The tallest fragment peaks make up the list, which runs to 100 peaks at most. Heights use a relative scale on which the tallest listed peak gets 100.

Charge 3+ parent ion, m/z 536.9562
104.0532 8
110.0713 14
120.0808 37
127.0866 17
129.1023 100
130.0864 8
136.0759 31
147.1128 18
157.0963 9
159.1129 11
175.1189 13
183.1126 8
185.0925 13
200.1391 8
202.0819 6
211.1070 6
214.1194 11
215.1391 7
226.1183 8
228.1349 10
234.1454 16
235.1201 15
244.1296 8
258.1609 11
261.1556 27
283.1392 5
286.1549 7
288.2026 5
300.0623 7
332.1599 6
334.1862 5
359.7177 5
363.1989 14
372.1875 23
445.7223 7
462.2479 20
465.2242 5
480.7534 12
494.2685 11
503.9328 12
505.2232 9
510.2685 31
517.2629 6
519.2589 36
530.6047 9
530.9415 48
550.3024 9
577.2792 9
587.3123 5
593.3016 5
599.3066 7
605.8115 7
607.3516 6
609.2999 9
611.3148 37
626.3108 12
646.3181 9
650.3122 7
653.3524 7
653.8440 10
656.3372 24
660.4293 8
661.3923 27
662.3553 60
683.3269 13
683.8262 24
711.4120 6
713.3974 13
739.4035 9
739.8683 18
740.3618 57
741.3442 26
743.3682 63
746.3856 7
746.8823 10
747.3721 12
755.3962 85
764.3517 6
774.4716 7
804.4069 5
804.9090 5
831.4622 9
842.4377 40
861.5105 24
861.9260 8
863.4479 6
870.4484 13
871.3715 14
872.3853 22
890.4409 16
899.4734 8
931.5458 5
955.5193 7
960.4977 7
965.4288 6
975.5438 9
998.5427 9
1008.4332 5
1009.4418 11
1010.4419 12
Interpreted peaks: 175.1189 y1 | 363.1989 y3 | 510.2685 y4 | 611.3148 y5 | 739.4035 y6 | 605.8115 y10++ | 662.3553 y11++ | 755.3962 y12++ | 503.9328 y12+++ | 286.1549 b2 | 870.4484 b7 | 998.5427 b8 | 550.3024 b9++ | 593.3016 y5-H2O | 653.3524 y11-H2O++ | 653.8440 y11-NH3++ | 746.3856 y12-H2O++ | 746.8823 y12-NH3++ | 334.1862 b5-NH3++ | 258.1609 a2 | 120.0808 F immonium
Candidate: VWLREGEKTFSTR
Conf.: 99%
Modified residues: none | Molecular formula: C72H113N21O21 | Calculated monoisotopic mass: 1607.8420 Da | Error: +3.0 ppm | Matched intensity: 25% | From protein: Fructose-bisphosphate aldolase (Celly_0650, F0RB83) | Measured neutral mass: 1607.847 Da | Residues whose order the peaks leave open: R4-E7, S11-T12
Further peaks fit a co-eluting peptide: INPHVMAGGNSNISVGHIDSK, 4+, precursor 537.52. Ions: 147.1128 y1 | 228.1349 b2 | 234.1454 y2 | 462.2479 b4 | 656.3372 y6 | 842.4377 y8 | 955.5193 y9

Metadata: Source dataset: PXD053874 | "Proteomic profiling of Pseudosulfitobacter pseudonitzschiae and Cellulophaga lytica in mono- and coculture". The study's record names Cellulophaga lytica and Pseudosulfitobacter pseudonitzschiae. The sample: material: cells from agar colonies; medium: RMAR agar (1.2% agar). Protein cleavage by trypsin. Note that the data were acquired on Orbitrap Exploris 480 with HCD fragmentation.